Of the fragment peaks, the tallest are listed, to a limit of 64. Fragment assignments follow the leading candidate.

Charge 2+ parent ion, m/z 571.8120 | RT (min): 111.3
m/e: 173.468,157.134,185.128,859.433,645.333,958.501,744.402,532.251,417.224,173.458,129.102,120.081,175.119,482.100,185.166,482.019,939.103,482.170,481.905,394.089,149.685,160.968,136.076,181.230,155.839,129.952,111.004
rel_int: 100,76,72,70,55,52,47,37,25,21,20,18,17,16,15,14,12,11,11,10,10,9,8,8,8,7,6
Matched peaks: a2 at 157.134, b2 at 185.128, y7 at 859.433, y5 at 645.333, y8 at 958.501, y6 at 744.402, y4 at 532.251, y3 at 417.224, y1 at 175.119
Interpretation: AIVDVIDQNR - 99%
Formula: C48H83N15O17 | Calculated monoisotopic mass: 1141.6091 Da | Error: +0.3 ppm | Share of listed intensity explained: 60% | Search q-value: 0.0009 | Taxon: Homo sapiens | Neutral mass: 1141.609 Da

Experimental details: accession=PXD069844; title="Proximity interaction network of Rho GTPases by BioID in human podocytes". Derived from Homo sapiens. Recorded for this sample: material: immortalized podocytes, streptavidin pulldown. Proteins were proteolysed with trypsin. Acquisition instrument: Orbitrap Fusion.